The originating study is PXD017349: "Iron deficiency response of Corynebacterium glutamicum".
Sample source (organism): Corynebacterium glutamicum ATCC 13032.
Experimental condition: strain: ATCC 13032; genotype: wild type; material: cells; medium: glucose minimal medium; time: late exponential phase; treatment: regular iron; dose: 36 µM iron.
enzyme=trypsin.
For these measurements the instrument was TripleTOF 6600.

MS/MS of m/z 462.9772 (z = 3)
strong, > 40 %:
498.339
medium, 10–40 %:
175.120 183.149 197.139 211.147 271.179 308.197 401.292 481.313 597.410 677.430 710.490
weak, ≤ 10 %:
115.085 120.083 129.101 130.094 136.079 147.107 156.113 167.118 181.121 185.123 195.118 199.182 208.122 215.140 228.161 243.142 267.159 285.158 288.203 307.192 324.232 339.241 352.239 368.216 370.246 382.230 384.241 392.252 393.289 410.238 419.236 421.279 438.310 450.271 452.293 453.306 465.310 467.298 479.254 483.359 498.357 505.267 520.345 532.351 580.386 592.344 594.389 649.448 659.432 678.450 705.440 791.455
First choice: LKQPPIIVPIIR [secure]
Molecular formula: C67H119N17O14
Error: -1.8 ppm
Cleavages seen: 8 of 11
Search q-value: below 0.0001
Protein match: Uracil phosphoribosyltransferase (upp, P58998)
Neutral mass: 1385.910 Da
Residues the ladder does not order: L1-Q3, P5-I6
Assigned peaks: 175.120 -> y1 | 271.179 -> y2-17 | 288.203 -> y2 | 308.197 -> int PPI | 352.239 -> b3-18 | 370.246 -> b3 | 401.292 -> y3 | 421.279 -> int PPII | 450.271 -> b4-17 | 467.298 -> b4 | 481.313 -> y4-17 | 498.339 -> y4 | 580.386 -> y5-17 | 597.410 -> y5 | 659.432 -> b6-18 | 677.430 -> b6 | 710.490 -> y6